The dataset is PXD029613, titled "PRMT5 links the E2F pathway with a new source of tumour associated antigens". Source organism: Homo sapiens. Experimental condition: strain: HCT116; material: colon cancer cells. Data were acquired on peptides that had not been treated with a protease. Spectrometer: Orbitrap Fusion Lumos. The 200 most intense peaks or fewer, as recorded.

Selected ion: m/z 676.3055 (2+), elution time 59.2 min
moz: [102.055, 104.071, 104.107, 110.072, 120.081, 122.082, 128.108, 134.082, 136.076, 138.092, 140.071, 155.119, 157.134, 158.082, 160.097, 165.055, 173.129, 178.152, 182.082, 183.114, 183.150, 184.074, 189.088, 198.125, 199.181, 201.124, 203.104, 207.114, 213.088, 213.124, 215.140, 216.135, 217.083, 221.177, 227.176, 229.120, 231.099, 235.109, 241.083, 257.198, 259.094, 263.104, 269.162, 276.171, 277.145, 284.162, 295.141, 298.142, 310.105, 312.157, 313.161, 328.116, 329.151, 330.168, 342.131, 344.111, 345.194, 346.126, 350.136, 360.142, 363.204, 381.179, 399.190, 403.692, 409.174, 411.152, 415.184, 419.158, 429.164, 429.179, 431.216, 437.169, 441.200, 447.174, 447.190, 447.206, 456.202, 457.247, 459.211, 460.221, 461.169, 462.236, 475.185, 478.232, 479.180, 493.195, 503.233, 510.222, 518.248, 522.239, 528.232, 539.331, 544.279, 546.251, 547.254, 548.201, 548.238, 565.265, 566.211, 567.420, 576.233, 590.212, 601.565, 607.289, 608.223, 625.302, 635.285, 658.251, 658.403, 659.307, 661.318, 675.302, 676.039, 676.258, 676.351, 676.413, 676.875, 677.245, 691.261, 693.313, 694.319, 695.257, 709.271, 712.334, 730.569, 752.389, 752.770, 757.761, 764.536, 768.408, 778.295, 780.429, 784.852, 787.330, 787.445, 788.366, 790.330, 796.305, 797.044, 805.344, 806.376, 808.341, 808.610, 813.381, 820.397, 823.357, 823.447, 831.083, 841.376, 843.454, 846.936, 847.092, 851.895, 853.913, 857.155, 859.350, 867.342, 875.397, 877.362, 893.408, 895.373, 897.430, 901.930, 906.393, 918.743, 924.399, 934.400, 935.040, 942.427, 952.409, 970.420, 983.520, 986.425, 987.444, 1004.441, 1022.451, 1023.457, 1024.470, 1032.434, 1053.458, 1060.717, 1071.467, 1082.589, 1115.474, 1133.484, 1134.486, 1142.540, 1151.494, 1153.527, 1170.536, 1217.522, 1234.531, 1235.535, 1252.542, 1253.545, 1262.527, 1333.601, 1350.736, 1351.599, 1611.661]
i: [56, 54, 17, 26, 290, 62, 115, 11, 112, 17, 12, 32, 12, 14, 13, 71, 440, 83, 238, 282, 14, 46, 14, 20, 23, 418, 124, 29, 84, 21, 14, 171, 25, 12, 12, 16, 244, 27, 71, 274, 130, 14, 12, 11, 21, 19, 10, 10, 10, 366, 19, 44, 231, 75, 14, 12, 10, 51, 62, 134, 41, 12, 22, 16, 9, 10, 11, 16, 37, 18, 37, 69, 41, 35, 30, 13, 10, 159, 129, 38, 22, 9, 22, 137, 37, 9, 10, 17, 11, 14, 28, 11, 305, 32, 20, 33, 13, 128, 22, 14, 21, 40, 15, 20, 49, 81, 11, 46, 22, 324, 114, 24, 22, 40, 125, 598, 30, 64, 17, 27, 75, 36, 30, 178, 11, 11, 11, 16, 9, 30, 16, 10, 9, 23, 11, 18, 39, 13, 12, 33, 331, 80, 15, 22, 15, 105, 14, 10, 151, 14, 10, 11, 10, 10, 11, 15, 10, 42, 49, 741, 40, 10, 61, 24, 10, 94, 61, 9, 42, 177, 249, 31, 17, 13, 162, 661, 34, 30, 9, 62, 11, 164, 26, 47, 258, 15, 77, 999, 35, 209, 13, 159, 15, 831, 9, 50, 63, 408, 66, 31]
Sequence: VTEESFDSKFY 99%
Monoisotopic mass: 1350.5980 Da
Mass error: -1.1 ppm
Matched intensity: 63%
Bond coverage: 10 of 10
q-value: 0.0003
Taxon: Homo sapiens
Order not fixed by the main ion series: none
Annotated peaks:
mz,ion
102.055,Imm-E
120.081,Imm-F
136.076,Imm-Y
173.129,a2+
182.082,y1+
183.114,b2-H2O+
189.088,internal-ES-CO
198.125,internal-SK-H2O
201.124,b2+
203.104,internal-TE-CO
207.114,internal-SF-CO
213.088,internal-TE-H2O
216.135,internal-SK
217.083,internal-ES
231.099,internal-TE
235.109,internal-SF
241.083,internal-EE-H2O
259.094,internal-EE
263.104,internal-FD
276.171,internal-KF
312.157,b3-H2O+
313.161,b3-H2O+ M+1
328.116,internal-EES-H2O
329.151,y2+
330.168,b3+
342.131,internal-TEE-H2O
345.194,internal-SKF-H2O
346.126,internal-EES
350.136,internal-SFD
360.142,internal-TEE
363.204,internal-SKF
403.692,y6++
431.216,a4+
437.169,internal-SFDS
441.200,b4-H2O+
447.174,internal-TEES
447.206,y7++
457.247,y3+
459.211,b4+
478.232,internal-FDSK
479.180,internal-ESFD
493.195,internal-EESF
503.233,b9-H2O++
528.232,b5-H2O+
544.279,y4+
659.307,y5+
693.313,b6+
788.366,y6-H2O+
790.330,b7-H2O+
806.376,y6+
808.341,b7+
875.397,y7-H2O+
877.362,b8-H2O+
893.408,y7+
895.373,b8+
1004.441,y8-H2O+
1022.451,y8+
1023.457,y8+ M+1
1133.484,y9-H2O+
1134.486,y9-H2O+ M+1
1142.540,a10+
1151.494,y9+
1170.536,b10+
1234.531,y10-H2O+
1235.535,y10-H2O+ M+1
1252.542,y10+
1253.545,y10+ M+1